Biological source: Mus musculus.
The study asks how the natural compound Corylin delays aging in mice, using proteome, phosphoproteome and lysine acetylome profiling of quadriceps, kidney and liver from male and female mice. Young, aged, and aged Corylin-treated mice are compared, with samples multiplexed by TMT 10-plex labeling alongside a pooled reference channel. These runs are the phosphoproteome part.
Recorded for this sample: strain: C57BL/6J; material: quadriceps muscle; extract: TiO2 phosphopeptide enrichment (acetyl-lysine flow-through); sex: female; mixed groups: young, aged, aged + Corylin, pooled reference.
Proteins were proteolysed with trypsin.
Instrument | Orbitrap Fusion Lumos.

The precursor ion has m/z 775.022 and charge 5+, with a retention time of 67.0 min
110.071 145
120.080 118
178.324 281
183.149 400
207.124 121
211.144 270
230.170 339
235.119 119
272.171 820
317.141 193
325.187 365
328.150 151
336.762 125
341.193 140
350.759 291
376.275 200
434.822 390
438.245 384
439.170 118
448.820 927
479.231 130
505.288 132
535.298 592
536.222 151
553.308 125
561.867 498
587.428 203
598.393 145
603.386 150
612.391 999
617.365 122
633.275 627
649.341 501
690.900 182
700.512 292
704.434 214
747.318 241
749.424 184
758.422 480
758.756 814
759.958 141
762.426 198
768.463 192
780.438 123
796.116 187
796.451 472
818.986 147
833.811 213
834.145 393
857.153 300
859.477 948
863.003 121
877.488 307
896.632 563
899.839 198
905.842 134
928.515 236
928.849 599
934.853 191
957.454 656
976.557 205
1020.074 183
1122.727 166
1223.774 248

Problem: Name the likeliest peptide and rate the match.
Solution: (+229.16)-K(+229.16)IPVPETPSQTSLDSPHLLSQSLPLNPPS(+79.97)PR (very strong, 99%)

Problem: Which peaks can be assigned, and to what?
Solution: 110.07: immonium H | 183.15: int. IP-CO | 207.12: int. PH-CO | 211.14: int. IP | 230.17: cleaved tag | 235.12: int. PH | 272.17: y(2) | 317.14: y(5)++ | 325.19: int. PLN | 328.15: int. PET | 341.19: y(3)-H3PO4 | 350.76: b(2)++ | 438.25: y(4)-H3PO4 | 439.17: y(3) | 448.82: b(4)++ | 479.23: y(8)++ | 535.30: y(5)-H3PO4 | 536.22: y(4) | 561.87: b(6)++ | 587.43: b(1) | 603.39: b(7)-H2O++ | 612.39: b(7)++ | 633.28: y(5) | 649.34: y(6)-H3PO4 | 700.51: b(2) | 704.43: b(9)++ | 747.32: y(6) | 758.42: b(17)+++ | 758.76: b(17)+++ isotope | 762.43: y(7)-H3PO4 | 768.46: b(10)++ | 796.12: b(18)+++ | 796.45: b(18)+++ isotope | 818.99: b(11)++ | 833.81: b(19)+++ | 834.15: b(19)+++ isotope | 859.48: y(8)-H3PO4 | 896.63: b(4) | 957.45: y(8) | 976.56: b(14)++ | 1020.07: b(15)++ | 1122.73: b(6) | 1223.77: b(7)

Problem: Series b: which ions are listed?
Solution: b1, b2, b4, b6, b7, b9, b10, b11, b14, b15, b17, b18 and b19.

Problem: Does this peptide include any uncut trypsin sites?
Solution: The enzyme failed to cut after K1, giving a count of 1.

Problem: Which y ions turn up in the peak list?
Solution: y2, y3, y4, y5, y6 and y8.